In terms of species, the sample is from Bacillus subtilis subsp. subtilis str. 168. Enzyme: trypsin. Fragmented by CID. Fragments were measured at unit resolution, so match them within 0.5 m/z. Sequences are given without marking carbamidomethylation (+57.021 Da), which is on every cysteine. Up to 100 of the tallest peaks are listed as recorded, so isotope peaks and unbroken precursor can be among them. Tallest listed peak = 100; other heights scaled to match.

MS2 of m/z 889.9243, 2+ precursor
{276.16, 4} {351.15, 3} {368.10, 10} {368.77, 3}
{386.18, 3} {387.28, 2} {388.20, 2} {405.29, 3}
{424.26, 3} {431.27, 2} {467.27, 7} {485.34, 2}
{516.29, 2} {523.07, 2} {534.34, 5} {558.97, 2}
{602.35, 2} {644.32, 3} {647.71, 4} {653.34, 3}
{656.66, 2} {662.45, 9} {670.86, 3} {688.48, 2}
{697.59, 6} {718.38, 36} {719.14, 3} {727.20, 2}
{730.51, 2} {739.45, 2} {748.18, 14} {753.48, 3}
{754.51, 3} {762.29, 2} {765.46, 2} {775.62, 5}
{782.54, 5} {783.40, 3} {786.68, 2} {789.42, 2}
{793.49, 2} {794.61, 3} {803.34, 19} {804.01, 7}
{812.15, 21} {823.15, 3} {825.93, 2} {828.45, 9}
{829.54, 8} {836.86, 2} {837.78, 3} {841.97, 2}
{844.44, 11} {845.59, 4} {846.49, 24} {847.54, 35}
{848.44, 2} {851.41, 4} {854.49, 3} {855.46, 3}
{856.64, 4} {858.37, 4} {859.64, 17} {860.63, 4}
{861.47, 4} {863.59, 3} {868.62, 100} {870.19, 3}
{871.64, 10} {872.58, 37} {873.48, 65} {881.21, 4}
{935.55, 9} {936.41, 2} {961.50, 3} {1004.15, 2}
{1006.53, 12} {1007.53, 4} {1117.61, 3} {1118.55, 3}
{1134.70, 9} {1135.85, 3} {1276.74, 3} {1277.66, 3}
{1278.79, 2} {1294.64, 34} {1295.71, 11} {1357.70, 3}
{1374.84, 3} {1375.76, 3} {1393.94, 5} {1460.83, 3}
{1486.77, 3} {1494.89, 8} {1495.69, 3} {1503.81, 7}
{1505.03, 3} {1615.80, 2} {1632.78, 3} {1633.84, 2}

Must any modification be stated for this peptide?
Reportable modification: yes; carbamylation on the N-terminus.

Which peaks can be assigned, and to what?
276.16 = y2+, 405.29 = y3+, 467.27 = b4-H2O+, 485.34 = b4+, 516.29 = y4-H2O+, 534.34 = y4+, 644.32 = y5-H2O+, 662.45 = y5+, 748.18 = y12++, 775.62 = y6+, 812.15 = y13++, 844.44 = b7+, 845.59 = b7+ M+1, 935.55 = y7+, 936.41 = y7+ M+1, 1006.53 = y8+, 1007.53 = y8+ M+1, 1134.70 = y9+, 1135.85 = y9+ M+1, 1276.74 = y10-H2O+, 1294.64 = y10+, 1295.71 = y10+ M+1, 1357.70 = b11-NH3+, 1374.84 = b11+, 1375.76 = y11-H2O+, 1486.77 = b12-NH3+, 1494.89 = y12+, 1503.81 = b12+, 1615.80 = b13-NH3+, 1632.78 = b13+, 1633.84 = b13+ M+1

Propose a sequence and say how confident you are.
(carb)-LQTVCQACIKEEEK (prob. 0.90)

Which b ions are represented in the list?
b4, b7, b11, b12 and b13.

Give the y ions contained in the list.
y2, y3, y4, y5, y6, y7, y8, y9, y10, y12 and y13.

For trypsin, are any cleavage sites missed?
Missed sites: 1, after K10.

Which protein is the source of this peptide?
Uncharacterized protein YvyF (yvyF, P39807), residues 19 to 32.